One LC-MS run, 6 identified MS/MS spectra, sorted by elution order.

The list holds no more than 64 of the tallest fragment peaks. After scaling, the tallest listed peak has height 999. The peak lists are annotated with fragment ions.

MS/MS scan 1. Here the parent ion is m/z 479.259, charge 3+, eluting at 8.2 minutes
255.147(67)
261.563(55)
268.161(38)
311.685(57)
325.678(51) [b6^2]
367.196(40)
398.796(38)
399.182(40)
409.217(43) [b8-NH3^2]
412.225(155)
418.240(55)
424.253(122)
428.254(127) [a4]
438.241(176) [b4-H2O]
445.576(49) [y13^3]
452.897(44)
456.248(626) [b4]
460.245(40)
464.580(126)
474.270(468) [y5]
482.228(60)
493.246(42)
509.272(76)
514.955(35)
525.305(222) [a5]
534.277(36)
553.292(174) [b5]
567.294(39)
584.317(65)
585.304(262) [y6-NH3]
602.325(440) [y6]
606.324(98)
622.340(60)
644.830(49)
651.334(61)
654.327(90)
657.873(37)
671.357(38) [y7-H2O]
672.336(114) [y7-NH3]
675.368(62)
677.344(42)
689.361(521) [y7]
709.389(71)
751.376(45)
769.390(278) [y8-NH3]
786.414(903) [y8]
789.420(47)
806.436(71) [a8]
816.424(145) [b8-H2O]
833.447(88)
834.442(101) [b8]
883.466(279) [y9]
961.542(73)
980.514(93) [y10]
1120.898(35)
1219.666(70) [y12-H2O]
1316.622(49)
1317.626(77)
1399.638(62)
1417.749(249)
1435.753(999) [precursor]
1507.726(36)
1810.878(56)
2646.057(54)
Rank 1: TPRTPPPSQGKGRG, very likely

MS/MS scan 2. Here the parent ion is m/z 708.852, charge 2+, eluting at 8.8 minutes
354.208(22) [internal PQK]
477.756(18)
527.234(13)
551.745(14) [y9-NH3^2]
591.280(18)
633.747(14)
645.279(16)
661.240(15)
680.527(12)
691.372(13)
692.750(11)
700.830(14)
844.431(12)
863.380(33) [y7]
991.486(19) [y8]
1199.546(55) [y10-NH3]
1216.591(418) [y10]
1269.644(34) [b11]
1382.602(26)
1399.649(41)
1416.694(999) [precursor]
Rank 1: SLPQKSQRTQDE, very likely

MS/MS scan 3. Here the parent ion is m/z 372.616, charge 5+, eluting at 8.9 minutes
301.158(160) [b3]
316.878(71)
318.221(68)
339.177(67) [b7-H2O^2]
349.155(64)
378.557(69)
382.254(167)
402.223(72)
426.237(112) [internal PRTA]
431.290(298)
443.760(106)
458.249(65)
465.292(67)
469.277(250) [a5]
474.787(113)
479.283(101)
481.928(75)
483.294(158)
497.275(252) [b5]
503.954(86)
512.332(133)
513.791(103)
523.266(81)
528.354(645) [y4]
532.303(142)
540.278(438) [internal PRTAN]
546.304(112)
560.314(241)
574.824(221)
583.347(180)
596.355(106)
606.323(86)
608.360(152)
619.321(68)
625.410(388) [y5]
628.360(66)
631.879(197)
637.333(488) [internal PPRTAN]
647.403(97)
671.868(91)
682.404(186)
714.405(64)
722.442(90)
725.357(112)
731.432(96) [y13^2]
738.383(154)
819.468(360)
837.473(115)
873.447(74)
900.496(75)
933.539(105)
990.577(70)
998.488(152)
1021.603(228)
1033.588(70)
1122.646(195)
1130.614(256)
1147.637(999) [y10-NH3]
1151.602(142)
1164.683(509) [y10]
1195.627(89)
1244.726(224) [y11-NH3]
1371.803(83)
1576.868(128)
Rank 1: SGRPVTPPRTANPPKKR, very likely

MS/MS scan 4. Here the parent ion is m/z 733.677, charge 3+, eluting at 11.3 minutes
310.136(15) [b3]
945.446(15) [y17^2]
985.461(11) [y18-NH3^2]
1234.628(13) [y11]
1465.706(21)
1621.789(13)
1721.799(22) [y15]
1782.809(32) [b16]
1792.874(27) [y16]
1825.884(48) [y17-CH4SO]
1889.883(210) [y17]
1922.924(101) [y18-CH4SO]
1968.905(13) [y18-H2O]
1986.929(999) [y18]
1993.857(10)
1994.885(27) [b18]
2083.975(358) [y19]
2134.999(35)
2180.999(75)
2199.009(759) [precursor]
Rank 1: DPPPAPM[Oxidation]QDRSPSPRHPDVS, very likely

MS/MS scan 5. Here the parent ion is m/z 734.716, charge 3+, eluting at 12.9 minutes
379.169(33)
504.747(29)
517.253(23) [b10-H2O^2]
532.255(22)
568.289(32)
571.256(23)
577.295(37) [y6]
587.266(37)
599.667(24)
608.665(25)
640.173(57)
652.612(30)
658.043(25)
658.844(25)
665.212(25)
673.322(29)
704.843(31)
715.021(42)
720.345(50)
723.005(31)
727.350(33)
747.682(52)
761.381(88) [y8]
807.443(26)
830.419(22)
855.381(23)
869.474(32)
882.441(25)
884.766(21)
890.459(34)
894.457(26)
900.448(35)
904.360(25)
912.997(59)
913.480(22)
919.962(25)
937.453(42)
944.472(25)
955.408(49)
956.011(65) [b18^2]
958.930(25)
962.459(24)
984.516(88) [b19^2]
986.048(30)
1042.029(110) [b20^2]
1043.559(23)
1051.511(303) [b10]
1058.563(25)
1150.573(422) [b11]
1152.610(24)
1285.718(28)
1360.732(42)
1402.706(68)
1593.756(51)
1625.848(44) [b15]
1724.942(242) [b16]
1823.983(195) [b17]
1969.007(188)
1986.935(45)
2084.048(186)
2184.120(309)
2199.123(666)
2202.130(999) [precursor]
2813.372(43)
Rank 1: KAKTDHGAEIVYKSPVVSGDT, very likely

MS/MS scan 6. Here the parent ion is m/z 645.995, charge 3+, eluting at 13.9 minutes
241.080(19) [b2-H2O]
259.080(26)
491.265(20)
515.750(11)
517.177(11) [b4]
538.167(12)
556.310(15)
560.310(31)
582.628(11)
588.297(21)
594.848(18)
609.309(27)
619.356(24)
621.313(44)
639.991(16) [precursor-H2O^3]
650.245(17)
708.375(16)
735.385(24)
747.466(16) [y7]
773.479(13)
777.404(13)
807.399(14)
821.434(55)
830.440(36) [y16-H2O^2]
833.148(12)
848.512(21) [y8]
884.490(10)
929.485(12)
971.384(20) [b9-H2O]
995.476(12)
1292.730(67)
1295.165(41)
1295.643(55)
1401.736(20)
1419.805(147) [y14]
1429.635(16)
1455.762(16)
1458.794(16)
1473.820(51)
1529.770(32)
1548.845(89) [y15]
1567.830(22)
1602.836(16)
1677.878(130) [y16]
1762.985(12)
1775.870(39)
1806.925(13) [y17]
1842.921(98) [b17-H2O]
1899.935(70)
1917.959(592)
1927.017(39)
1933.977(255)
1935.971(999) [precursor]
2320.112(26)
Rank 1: EEEEGASKEVTKKTSKVG, very likely

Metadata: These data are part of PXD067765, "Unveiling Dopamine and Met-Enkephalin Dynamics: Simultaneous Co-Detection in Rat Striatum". The sample originates from Rattus norvegicus. Sample details: material: striatal slice releasate; extract: C18 microbead capture. Data were acquired on peptides that had not been treated with a protease. The instrument was timsTOF Pro 2.